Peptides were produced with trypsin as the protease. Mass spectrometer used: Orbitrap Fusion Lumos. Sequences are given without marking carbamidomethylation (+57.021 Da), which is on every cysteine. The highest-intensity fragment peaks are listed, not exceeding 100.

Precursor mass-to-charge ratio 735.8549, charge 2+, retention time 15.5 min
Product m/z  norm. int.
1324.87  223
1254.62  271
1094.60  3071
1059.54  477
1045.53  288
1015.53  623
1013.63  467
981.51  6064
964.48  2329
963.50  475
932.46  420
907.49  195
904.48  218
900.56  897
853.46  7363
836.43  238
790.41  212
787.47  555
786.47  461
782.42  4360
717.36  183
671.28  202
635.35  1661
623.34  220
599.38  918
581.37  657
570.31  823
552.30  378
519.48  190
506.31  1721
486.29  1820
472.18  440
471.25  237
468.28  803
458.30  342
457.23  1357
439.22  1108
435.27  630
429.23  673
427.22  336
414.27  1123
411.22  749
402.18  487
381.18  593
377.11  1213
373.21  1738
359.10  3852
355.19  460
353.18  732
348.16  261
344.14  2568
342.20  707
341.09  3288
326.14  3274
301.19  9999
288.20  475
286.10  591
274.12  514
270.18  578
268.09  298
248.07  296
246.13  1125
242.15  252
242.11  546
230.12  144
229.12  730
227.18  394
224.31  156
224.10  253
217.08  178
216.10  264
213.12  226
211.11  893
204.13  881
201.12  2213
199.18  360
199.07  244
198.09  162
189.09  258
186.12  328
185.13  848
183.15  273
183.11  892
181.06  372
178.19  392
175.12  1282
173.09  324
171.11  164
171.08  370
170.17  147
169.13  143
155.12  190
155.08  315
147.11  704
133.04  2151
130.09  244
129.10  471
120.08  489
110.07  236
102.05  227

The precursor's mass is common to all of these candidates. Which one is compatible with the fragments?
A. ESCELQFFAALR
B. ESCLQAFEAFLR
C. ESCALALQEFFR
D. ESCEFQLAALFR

(B)

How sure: very high, 99%
Peaks accounted for:
y(7): 853.46
y(8): 981.51
y(6): 782.42
b(3)-18: 359.10
y(9): 1094.60
y(8)-17: 964.48
immonium C(cam): 133.04
y(4): 506.31
y(5): 635.35
y(1): 175.12
b(3): 377.11
y(3): 435.27
immonium F: 120.08
int. CLQ: 402.18
y(2): 288.20
y(8)-18: 963.50
b(4)-18: 472.18
y(10): 1254.62
int. AFE: 348.16
a(2): 189.09
b(2)-18: 199.07
y(7)-17: 836.43
a(1): 102.05
b(6)-18: 671.28
b(2): 217.08